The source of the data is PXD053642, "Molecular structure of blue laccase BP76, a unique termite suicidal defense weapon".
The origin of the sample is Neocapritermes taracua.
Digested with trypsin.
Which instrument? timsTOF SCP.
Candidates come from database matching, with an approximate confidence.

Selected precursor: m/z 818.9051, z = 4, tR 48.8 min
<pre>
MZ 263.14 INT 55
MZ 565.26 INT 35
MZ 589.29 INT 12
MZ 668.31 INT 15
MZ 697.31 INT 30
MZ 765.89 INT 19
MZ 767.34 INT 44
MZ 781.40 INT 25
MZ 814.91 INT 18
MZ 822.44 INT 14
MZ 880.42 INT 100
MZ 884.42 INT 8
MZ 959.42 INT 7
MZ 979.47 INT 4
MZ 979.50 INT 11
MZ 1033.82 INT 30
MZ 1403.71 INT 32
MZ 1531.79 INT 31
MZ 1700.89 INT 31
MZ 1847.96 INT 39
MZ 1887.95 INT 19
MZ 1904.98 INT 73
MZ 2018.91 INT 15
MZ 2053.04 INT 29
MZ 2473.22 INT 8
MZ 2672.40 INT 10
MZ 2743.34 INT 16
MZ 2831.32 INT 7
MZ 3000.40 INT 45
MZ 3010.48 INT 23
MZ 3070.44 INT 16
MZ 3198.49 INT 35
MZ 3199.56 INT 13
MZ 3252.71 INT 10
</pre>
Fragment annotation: 263.14 = y2 +PF, 668.31 = y6, 781.40 = y7 +L, 765.89 = b13^2, 822.44 = b14^2 +L, 1700.89 = b15 +G, 1847.96 = b16 +F, 1904.98 = b17 +G, 3010.48 = b26, 1887.95 = b17-17
Rank 1: HNVLDRKPDENIVLGFGFYNYLHGPNPF (confidence 0.90)
Elemental formula: C153H218N40O41
Explained intensity: 36%
Cleavages seen: 8 of 27
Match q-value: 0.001
Protein match: Laccase BP76 (A0A0S3AND7)
Neutral mass: 3271.591 Da
Termini: one end was not made by the enzyme